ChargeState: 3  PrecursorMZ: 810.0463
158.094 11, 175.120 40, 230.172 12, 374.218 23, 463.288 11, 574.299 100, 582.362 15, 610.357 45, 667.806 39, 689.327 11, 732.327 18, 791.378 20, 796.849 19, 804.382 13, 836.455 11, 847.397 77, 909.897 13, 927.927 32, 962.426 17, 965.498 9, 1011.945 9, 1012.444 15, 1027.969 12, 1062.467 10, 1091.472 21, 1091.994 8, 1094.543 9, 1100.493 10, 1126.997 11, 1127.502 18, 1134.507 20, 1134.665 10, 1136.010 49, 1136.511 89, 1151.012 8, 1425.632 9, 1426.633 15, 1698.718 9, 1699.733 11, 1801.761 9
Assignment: (tmtpro)-TGFPEEESREDGTDAEQAR, good, 90%
Elemental formula: C93[13C]7H155N27[15N]2O41
Bond coverage: 14 of 18
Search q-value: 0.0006
Protein: Transport and Golgi organization protein 1 homolog (Mia3, Q8BI84)
Location: 652-670
Neutral mass: 2427.117 Da
Interpreted peaks:
- 158.094: y1-NH3
- 175.120: y1
- 374.218: y3
- 463.288: b2
- 574.299: y5
- 582.362: a3
- 610.357: b3
- 667.806: y12 2+
- 689.327: y6
- 732.327: y13 2+
- 791.378: b11 2+
- 796.849: y14 2+
- 804.382: p-NH3 3+
- 836.455: b5
- 847.397: y8
- 909.897: y16 2+
- 927.927: b14 2+
- 962.426: y9
- 965.498: b6
- 1011.945: y18 2+
- 1012.444: y18 2+ isotope
- 1027.969: b16 2+
- 1091.472: y10
- 1091.994: b17 2+
- 1094.543: b7
- 1801.761: y16-NH3

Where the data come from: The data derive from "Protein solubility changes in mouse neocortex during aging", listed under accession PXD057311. The sample material stems from Mus musculus. The study examines how protein solubility changes in mouse neocortex during aging, profiling the insoluble proteome (insolubilome) as a readout of proteostasis. Neocortex tissue fractions from mice of different ages were labelled with 18-plex TMT, pooled and fractionated, so every run contains all conditions. Sample conditions: run type: fraction series; material: neocortex; fraction: basic pH fraction 20. Proteins were proteolysed with trypsin. MS/MS on Orbitrap Exploris 480, fragmentation by HCD.